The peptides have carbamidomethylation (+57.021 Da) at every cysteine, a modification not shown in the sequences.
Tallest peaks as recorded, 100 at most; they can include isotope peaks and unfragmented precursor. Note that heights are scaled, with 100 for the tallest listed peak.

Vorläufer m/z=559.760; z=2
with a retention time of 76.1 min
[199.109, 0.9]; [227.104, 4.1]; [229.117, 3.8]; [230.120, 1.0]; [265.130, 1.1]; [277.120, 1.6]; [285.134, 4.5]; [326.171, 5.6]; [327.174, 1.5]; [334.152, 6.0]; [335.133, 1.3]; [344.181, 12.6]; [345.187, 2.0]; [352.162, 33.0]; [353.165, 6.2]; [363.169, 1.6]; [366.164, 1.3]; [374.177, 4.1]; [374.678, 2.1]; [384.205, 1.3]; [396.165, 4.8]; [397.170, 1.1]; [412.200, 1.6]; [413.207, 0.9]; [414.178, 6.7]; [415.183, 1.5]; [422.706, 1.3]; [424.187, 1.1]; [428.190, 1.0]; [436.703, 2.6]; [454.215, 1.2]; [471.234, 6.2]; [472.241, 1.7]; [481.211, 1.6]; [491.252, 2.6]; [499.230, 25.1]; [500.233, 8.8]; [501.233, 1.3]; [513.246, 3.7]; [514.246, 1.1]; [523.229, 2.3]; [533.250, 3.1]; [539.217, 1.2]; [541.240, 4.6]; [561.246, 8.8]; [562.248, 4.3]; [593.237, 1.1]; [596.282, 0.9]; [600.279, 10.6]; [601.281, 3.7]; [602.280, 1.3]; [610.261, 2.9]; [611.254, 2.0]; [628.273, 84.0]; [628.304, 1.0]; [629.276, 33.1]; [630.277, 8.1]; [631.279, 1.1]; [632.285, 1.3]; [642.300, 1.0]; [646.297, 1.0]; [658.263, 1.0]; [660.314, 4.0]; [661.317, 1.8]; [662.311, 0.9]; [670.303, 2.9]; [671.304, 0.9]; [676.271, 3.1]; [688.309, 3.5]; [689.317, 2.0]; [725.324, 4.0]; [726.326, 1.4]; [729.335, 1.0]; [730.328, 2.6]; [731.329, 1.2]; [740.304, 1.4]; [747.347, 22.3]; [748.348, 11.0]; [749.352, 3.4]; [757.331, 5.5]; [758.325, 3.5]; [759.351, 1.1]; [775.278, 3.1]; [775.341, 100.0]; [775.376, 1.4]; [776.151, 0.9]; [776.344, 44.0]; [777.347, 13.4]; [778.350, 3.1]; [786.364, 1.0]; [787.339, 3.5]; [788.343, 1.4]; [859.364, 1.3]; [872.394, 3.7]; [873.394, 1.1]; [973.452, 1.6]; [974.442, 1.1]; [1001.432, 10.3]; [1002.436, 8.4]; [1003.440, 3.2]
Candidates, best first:
* DVHFEFPEV (confidence 99%)
Molecular formula: C53H71N11O16 | Calculated monoisotopic mass: 1117.5080 Da | Explained intensity: 86% | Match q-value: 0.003 | Precursor neutral mass: 1117.505 Da
Assigned peaks: 199.109 = internal PE-CO | 227.104 = internal PE | 229.117 = y2-H2O | 230.120 = y2-H2O isotope | 277.120 = internal FE | 285.134 = internal HF | 326.171 = y3-H2O | 327.174 = y3-H2O isotope | 334.152 = b3-H2O | 344.181 = y3 | 345.187 = y3 isotope | 352.162 = b3 | 353.165 = b3 isotope | 384.205 = internal VHF | 396.165 = internal HFE-H2O | 397.170 = internal HFE-H2O isotope | 414.178 = internal HFE | 415.183 = internal HFE isotope | 424.187 = internal FEF | 436.703 = b7++ | 471.234 = a4 | 472.241 = a4 isotope | 491.252 = y4 | 499.230 = b4 | 500.233 = b4 isotope | 501.233 = b4 2nd isotope | 513.246 = internal VHFE | 514.246 = internal VHFE isotope | 561.246 = internal HFEF | 562.248 = internal HFEF isotope | 600.279 = a5 | 601.281 = a5 isotope | 602.280 = a5 2nd isotope | 610.261 = b5-H2O | 628.273 = b5 | 629.276 = b5 isotope | 630.277 = b5 2nd isotope | 631.279 = b5 3rd isotope | 747.347 = a6 | 748.348 = a6 isotope | 749.352 = a6 2nd isotope | 757.331 = b6-H2O | 775.341 = b6 | 776.344 = b6 isotope | 777.347 = b6 2nd isotope | 778.350 = b6 3rd isotope | 872.394 = b7 | 873.394 = b7 isotope | 1001.432 = b8 | 1002.436 = b8 isotope | 1003.440 = b8 2nd isotope

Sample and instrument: Material from Adineta vaga was analysed. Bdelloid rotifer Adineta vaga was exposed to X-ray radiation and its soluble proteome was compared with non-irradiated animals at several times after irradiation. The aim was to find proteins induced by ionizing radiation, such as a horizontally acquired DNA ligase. Experimental condition: material: whole animal soluble protein extract. Peptides were produced with trypsin as the protease. MS instrument: timsTOF Pro.